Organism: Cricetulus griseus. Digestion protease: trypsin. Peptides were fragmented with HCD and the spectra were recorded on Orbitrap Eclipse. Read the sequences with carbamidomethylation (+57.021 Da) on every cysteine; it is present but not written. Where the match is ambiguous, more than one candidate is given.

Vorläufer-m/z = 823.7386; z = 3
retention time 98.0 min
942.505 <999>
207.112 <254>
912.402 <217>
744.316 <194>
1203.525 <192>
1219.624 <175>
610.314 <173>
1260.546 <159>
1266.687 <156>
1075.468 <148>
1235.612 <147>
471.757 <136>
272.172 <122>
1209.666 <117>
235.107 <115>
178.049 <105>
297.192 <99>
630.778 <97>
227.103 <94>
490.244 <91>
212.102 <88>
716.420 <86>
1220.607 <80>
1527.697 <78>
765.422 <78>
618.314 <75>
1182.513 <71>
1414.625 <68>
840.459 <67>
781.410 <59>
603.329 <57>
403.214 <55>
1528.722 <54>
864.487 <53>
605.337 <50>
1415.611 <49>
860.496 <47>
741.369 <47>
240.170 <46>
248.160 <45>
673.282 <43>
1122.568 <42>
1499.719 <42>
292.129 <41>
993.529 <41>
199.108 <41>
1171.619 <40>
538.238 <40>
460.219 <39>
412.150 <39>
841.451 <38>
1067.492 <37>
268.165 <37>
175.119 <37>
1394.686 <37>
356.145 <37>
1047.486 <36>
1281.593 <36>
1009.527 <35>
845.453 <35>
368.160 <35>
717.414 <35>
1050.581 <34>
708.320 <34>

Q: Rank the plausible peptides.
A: EREEEAPAYQGPGIPELLSPMR
Assignment confidence: 99%

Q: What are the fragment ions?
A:
  942.505 y8+
  207.112 internal AY-CO
  912.402 b8+
  744.316 b6+
  1203.525 b10+
  1260.546 b11+
  1266.687 y12+
  1075.468 b9+
  471.757 y8++
  1209.666 y11+
  235.107 internal AY
  630.778 b11++
  227.103 internal PE
  490.244 y4+
  212.102 internal GPG
  716.420 y6+
  1527.697 b14+
  1414.625 b13+
  603.329 y5+
  403.214 y3+
  605.337 y11++
  673.282 b5+
  1499.719 a14+
  292.129 internal YQ
  199.108 internal PE-CO
  538.238 b9++
  460.219 internal PAYQ
  268.165 internal PGI
  175.119 y1+
  845.453 y7+

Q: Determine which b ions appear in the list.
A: b5, b6, b8, b9, b10, b11, b13 and b14.

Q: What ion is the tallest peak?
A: What appears at m/z 942.505 is y8+, namely the last 8 residues (PELLSPMR), charge 1+.

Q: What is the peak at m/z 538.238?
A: mz=538.238; ion=b9++; description=the first 9 residues (EREEEAPAY), charge 2+